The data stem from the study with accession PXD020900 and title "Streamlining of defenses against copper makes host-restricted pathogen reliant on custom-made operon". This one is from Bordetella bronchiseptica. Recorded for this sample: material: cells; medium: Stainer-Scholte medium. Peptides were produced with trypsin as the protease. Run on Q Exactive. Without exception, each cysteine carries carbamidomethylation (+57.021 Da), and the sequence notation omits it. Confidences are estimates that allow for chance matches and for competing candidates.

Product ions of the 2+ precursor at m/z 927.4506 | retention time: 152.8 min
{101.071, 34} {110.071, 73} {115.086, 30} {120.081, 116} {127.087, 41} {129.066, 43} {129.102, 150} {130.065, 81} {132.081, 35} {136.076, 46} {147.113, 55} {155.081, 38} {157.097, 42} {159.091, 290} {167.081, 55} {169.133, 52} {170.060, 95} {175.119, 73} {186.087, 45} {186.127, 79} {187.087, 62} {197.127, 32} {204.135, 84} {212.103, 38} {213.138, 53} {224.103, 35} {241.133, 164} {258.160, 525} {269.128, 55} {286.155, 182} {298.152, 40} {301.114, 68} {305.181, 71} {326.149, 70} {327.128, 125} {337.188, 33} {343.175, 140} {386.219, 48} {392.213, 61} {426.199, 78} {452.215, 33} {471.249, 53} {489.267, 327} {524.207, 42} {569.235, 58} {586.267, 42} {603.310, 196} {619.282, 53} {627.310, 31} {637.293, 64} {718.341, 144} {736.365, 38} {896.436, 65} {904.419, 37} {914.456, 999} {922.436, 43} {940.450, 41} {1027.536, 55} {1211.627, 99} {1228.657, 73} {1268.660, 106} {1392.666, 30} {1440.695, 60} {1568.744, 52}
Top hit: WVGAGN[Deamidated]GPSIPVDNPSTGK
Estimated probability: 0.98
Calculated mass: 1852.8955 Da; Error: -4.8 ppm; Intensity explained: 73%; Backbone bonds with an ion: 14 of 18; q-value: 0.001; Protein: Succinate-semialdehyde dehydrogenase [NAD(P)+] (L490_1587, A0ABR4RCX0); Neutral mass: 1852.887 Da; Residues the ladder does not order: W1-V2, G5-N6, P8-S9, P11-V12
Fragment annotation:
* 101.071 = GA-CO internal
* 127.087 = GP-CO internal
* 129.066 = GA internal
* 129.102 = y1-H2O
* 147.113 = y1
* 155.081 = GP internal
* 157.097 = VG internal
* 159.091 = imm. W
* 169.133 = PV-CO internal
* 186.087 = GAG internal
* 197.127 = PV internal
* 204.135 = y2
* 212.103 = NP internal
* 258.160 = a2
* 286.155 = b2
* 301.114 = GAGN[Deamidated] internal
* 305.181 = y3
* 327.128 = DNP internal
* 343.175 = b3
* 392.213 = y4
* 426.199 = PVDN internal
* 489.267 = y5
* 569.235 = b6-NH3
* 586.267 = b6
* 603.310 = y6
* 718.341 = y7
* 896.436 = y9-H2O
* 914.456 = y9
* 922.436 = b10-H2O
* 940.450 = b10
* 1027.536 = y10
* 1211.627 = y12
* 1268.660 = y13
* 1440.695 = y15
* 1568.744 = y17